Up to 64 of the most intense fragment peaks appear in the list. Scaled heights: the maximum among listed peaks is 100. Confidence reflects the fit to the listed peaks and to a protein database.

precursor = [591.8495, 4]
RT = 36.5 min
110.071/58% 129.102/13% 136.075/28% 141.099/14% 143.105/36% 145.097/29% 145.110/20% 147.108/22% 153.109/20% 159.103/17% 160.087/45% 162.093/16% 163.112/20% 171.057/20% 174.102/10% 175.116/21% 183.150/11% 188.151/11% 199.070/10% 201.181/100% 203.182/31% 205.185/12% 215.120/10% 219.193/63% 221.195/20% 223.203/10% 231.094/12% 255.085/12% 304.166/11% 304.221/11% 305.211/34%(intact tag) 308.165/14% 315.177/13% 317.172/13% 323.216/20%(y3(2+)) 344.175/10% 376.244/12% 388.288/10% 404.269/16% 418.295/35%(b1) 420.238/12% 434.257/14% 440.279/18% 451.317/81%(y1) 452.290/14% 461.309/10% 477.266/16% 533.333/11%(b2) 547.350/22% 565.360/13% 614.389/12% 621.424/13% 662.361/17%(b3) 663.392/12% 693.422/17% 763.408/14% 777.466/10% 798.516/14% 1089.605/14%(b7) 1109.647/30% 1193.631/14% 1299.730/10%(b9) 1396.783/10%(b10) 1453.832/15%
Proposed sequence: (itraq8)-LDERPSSPIPLLPPPK(itraq8)
P(correct): 0.90
Modified residues: an iTRAQ 8-plex tag on the N-terminus and an iTRAQ 8-plex tag on K16
Theoretical neutral mass: 2363.4038 Da
Matched intensity: 18%
Backbone bonds with an ion: 8 of 15
Measured neutral mass: 2363.369 Da

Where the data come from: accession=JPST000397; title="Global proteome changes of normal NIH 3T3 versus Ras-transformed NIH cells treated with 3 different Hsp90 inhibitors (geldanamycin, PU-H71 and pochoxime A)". Organism(s): Mus musculus. Peptides were generated by digestion with trypsin. MS/MS acquired on TripleTOF 5600.